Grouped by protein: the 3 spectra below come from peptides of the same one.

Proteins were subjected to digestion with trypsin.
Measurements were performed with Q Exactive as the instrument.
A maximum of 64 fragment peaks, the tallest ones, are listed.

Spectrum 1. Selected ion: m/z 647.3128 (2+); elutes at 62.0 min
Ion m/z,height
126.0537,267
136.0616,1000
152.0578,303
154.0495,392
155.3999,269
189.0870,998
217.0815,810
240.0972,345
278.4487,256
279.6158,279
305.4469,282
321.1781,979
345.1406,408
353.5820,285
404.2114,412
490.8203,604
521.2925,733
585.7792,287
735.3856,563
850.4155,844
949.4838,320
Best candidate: SEQVDDVTVSSK (confident)
Ions assigned:
189.0870 a2
321.1781 y3
850.4155 y8
217.0815 b2
521.2925 y5
735.3856 y7
345.1406 b3
949.4838 y9

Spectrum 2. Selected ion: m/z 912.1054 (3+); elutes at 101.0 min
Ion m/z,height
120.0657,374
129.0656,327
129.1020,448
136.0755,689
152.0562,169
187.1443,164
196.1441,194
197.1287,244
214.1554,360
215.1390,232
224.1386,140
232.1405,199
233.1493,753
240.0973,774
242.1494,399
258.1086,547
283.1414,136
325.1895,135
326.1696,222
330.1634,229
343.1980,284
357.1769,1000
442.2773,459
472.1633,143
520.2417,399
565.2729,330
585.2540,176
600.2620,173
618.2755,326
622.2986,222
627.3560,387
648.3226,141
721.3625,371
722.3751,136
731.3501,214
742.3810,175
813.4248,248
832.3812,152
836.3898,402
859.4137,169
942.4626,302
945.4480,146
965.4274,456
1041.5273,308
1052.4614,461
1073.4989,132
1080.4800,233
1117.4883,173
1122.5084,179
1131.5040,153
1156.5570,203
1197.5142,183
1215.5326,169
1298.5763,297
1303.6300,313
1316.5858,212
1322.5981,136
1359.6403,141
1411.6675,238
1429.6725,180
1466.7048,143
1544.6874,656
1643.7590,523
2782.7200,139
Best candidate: ADLQHGVDESYTLDVKEGSDTIQIT (confident)
Ions assigned:
357.1769 int DLQ
233.1493 y2
136.0755 immonium Y
1544.6874 b14
1643.7590 b15
1052.4614 b10
965.4274 b9
836.3898 b8
242.1494 int LQ
120.0657 y1
721.3625 b7
214.1554 int LQ-CO
565.2729 b5
1298.5763 b12-H2O
343.1980 y3-H2O
1411.6675 b13-H2O
1080.4800 b20^2
215.1390 y2-H2O
330.1634 int TLD
622.2986 b6
1316.5858 b12
1197.5142 b11-H2O
1429.6725 b13
1122.5084 b21-NH3^2
1215.5326 b11
945.4480 y9-H2O
283.1414 b5^2

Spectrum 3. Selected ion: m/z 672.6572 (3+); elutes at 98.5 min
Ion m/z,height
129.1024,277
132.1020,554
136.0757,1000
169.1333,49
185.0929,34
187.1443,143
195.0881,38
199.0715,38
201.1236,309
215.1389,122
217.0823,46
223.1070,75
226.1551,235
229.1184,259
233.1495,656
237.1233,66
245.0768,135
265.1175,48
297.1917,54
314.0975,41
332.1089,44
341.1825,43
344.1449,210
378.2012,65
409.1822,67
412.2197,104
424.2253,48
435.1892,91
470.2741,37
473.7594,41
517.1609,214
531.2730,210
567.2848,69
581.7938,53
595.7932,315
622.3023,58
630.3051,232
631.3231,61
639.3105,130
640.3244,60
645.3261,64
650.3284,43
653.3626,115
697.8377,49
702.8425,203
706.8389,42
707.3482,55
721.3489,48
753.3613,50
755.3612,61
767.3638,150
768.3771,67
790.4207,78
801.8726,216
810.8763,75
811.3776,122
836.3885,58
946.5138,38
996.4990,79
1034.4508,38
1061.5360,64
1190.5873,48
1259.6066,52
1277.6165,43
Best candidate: VEDPKADLQHGVDESYTL (confident)
Ions assigned:
136.0757 immonium Y
233.1495 y2
132.1020 y1
595.7932 b11^2
201.1236 a2
229.1184 b2
226.1551 int PK
801.8726 b15-H2O^2
344.1449 b3
702.8425 b13^2
767.3638 b14^2
245.0768 int ED
215.1389 y2-H2O
811.3776 b15^2 M+1
653.3626 int PKADLQ
412.2197 int DPKA
996.4990 b9
810.8763 b15^2
567.2848 b10^2
409.1822 int HGVD
237.1233 int YT-CO
378.2012 y3-H2O
645.3261 b12^2
755.3612 b7
640.3244 b6
622.3023 y11-H2O^2
297.1917 int PKA
265.1175 int YT
1190.5873 b11
217.0823 int ES
332.1089 int DES
341.1825 int DPK
314.0975 int DES-H2O
199.0715 int ES-H2O
195.0881 int HG

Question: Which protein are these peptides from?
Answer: Beta-hexosaminidase (AFUA_8G05020, Q4WCB5, Aspergillus fumigatus).

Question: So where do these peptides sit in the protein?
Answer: VEDPKADLQHGVDESYTL (113-130), ADLQHGVDESYTLDVKEGSDTIQIT (118-142), SEQVDDVTVSSK (518-529).

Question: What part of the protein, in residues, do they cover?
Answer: Together they cover 42 out of 600 residues (7%).